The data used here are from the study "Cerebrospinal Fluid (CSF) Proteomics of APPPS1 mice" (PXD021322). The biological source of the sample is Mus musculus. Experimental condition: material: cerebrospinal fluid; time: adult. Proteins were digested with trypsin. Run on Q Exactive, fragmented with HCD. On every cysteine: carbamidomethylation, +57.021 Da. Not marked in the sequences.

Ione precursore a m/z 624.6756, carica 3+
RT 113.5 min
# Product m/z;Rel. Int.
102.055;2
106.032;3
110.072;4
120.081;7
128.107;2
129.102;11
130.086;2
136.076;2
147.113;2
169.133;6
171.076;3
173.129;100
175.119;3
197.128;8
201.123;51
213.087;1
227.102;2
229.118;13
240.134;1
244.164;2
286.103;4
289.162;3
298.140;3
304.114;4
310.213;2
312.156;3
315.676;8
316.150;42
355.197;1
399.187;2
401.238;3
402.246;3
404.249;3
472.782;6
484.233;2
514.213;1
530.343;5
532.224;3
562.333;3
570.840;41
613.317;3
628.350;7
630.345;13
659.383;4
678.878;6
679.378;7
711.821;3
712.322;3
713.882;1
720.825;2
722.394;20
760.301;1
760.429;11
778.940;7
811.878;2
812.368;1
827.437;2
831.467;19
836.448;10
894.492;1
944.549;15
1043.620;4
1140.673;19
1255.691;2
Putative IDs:
- SLDLSTDPVLATEKINR, probability 99%
Mods: none | Chemical formula: C80H138N22O29 | Cleavages seen: 15 of 16 | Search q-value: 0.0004 | From protein: Angiotensinogen (Agt, P11859) | Residues: 228-244 | Precursor neutral mass: 1871.005 Da | Residues the ladder does not order: S1-L2
Annotation: 175.119: y1, 289.162: y2, 402.246: y3, 530.343: y4, 659.383: y5, 760.429: y6, 831.467: y7, 944.549: y8, 472.782: y8++, 1043.620: y9, 1140.673: y10, 570.840: y10++, 1255.691: y11, 628.350: y11++, 678.878: y12++, 722.394: y13++, 778.940: y14++, 836.448: y15++, 201.123: b2, 316.150: b3, 713.882: y13-NH3++, 827.437: y15-H2O++, 298.140: b3-H2O, 173.129: a2, 169.133: int. PV-CO, 197.128: int. PV, 213.087: int. DP, 229.118: int. LD, 286.103: int. STD-H2O, 304.114: int. STD, 310.213: int. PVL, 312.156: int. DPV, 102.055: imm. E, 679.378: y12++ M+1